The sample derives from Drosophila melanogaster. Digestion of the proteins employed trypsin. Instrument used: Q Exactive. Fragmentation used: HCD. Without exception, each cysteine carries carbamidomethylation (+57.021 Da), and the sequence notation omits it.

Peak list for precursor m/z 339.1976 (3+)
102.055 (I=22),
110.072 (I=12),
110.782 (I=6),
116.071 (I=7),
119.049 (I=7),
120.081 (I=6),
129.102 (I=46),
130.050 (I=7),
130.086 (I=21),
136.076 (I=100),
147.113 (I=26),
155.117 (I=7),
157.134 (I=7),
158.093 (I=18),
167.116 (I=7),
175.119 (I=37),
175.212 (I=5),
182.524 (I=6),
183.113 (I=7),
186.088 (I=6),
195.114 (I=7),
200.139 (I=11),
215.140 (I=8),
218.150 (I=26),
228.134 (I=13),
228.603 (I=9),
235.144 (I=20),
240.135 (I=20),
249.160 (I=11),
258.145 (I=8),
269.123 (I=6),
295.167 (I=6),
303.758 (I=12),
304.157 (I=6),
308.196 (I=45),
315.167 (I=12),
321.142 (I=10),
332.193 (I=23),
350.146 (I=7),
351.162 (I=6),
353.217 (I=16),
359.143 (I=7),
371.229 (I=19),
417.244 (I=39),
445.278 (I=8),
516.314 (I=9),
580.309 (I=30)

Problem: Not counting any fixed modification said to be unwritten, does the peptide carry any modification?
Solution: No modifications to list.

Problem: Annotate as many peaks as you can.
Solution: E immonium = 102.06; y1-H2O = 129.10; y1-NH3 = 130.09; y1 = 147.11; y2-H2O = 200.14; y2 = 218.15; b2-H2O = 240.14; b2 = 258.15; y3-NH3 = 315.17; y3 = 332.19; b3-H2O = 353.22; b3 = 371.23; y4 = 445.28; y5 = 516.31

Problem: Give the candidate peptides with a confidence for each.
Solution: KELEALNAK, 0.99

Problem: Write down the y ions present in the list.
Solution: y1, y2, y3, y4 and y5.

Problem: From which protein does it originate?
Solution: Myosin heavy chain, muscle (Mhc, P05661), residues 870 to 878; it is shared, with other genes numbering 2.